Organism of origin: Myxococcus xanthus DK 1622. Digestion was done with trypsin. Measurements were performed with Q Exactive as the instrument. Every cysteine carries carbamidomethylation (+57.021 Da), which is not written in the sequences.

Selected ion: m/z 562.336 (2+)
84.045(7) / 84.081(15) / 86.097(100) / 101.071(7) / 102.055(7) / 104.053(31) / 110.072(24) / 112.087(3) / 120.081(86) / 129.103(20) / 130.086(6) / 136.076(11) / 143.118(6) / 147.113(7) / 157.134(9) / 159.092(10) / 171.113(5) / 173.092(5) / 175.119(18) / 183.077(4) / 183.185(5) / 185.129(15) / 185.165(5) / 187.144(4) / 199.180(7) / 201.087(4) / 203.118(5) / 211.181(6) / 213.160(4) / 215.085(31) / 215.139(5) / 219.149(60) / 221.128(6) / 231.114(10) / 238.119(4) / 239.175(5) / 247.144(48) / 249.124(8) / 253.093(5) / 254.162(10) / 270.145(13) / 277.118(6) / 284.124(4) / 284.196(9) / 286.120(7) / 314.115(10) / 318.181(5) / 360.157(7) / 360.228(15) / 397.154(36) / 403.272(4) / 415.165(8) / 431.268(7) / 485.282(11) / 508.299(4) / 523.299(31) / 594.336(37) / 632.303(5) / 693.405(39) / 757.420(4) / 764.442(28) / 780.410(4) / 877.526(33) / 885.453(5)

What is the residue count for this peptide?
Length: 11 residues.

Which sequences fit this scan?
FVLAVAPRPPG - 0.99

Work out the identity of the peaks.
immonium L/I = 86.097; immonium F = 120.081; a_2 = 219.149; b_2 = 247.144; y_7 = 693.405; y_6 = 594.336; y_9 = 877.526; y_5 = 523.299; y_8 = 764.442; LA internal = 185.129; b_3 = 360.228; y_3 = 270.145; PR internal = 254.162; VLA internal = 284.196; LA-CO internal = 157.134; b_4 = 431.268; AV-CO internal = 143.118; VL-CO internal = 185.165; AV internal = 171.113; y_2 = 173.092; a_4 = 403.272; VL internal = 213.160; immonium R-NH3 = 112.087

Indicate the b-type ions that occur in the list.
b2, b3 and b4.

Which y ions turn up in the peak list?
y2, y3, y5, y6, y7, y8 and y9.

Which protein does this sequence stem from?
DinB-like domain-containing protein (MXAN_1647, Q1DBS4), residues 167 to 177.

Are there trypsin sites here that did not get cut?
Count: 0.